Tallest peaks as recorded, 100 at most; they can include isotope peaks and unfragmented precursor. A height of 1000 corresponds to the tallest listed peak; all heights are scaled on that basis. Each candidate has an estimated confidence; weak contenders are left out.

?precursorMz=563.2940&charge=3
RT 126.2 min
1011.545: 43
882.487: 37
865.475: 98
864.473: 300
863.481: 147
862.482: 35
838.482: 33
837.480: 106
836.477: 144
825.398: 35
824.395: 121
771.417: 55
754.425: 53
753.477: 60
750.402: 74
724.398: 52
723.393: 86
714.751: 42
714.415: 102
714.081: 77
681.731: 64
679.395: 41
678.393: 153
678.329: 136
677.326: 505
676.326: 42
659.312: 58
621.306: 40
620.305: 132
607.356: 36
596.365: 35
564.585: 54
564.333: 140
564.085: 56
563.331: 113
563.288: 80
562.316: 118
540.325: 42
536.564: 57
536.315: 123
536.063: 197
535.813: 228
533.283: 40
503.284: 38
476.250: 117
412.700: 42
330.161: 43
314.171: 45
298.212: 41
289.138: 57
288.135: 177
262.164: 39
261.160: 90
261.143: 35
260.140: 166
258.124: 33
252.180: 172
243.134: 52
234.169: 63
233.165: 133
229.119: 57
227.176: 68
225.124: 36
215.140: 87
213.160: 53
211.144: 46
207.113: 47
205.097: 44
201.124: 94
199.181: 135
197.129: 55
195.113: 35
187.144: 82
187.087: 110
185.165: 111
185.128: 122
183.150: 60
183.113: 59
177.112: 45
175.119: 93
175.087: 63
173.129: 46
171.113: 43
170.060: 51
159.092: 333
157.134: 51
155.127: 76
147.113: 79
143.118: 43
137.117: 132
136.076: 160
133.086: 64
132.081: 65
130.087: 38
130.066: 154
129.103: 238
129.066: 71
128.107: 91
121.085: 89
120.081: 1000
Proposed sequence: K[Label:13C(6)15N(2)]LDLEAWFGGSGAYR[Label:13C(6)15N(4)]
Assignment confidence: confident
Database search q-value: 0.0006
Species: Drosophila melanogaster
Measured neutral mass: 1686.860 Da
Peak labels:
imm(F) 120.081
imm(F) M+1 121.085
imm(Y) 136.076
imm(W) 159.092
y1 185.128
LEA internal 314.171
y7-H2O^2 330.161
y8^2 412.700
y4 476.250
parent^3 563.288
b5 607.356
y6 620.305
y6 M+1 621.306
y7-H2O 659.312
y7 677.326
y7 M+1 678.329
b6 678.393
b6 M+1 679.395
y8 824.395
y8 M+1 825.398
a7 836.477
a7 M+1 837.480
a7 M+2 838.482
b7 864.473
b7 M+1 865.475
b8 1011.545

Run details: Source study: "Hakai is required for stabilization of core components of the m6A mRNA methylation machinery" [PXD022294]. Sample source (organism): Drosophila melanogaster. Recorded for this sample: strain: S2R+; material: cells; silac mix: Hakai knockdown (heavy) vs lacZ control knockdown (light), forward. Enzyme: trypsin. Instrument: Q Exactive Plus; fragmentation: HCD.